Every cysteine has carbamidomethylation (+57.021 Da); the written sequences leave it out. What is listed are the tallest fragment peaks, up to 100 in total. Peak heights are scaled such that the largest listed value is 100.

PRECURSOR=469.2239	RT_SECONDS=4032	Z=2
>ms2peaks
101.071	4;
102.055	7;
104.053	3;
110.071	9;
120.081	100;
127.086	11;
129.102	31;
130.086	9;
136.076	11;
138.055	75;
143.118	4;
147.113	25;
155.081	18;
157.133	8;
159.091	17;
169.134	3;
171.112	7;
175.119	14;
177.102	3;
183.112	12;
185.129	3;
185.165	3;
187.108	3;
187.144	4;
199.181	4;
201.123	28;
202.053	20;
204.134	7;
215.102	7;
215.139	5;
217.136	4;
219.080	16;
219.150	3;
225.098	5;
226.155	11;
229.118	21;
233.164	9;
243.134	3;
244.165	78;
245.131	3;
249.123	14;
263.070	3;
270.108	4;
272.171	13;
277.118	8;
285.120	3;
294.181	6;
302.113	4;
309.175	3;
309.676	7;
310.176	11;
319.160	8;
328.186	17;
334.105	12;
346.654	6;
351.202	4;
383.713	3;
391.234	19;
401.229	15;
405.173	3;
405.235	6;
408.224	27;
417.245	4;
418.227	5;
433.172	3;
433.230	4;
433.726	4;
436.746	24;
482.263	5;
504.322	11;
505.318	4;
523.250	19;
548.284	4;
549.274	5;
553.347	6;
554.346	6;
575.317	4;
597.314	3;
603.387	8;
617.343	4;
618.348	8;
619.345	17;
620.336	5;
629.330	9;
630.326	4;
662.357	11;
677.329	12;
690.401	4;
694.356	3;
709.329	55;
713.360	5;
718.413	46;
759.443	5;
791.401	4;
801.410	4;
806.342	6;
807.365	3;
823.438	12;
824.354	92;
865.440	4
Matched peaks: 147.113 is y1 +K, 294.181 is y2 +F, 351.202 is y3 +G, 408.224 is y4 +G, 523.250 is y5 +D, 709.329 is y6 +W, 824.354 is y7 +D, 229.118 is b2 +ID, 129.102 is y1-H2O, 130.086 is y1-NH3, 346.654 is y6-NH3^2, 806.342 is y7-H2O, 201.123 is a2, 120.081 is immonium F, 159.091 is immonium W
Peptide matches:
* IDWDGGFK | 99%
Modifications: none
Calculated mass: 936.4341 Da
Precursor mass error: -0.9 ppm
Bond coverage: 7 of 7
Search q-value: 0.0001
Order not shown by the fragments: none
Likely co-fragmented peptide: AM(ox)DVLFPK (2+), giving 219.080 is b2, 244.165 is y2, 334.105 is b3, 391.234 is y3, 433.172 is b4, 603.387 is y5, 718.413 is y6

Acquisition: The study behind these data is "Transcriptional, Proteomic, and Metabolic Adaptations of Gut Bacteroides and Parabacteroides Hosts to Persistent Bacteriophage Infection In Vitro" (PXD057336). Protein digestion was performed with trypsin. Tandem mass spectra were obtained on Orbitrap Exploris 480 by means of HCD fragmentation.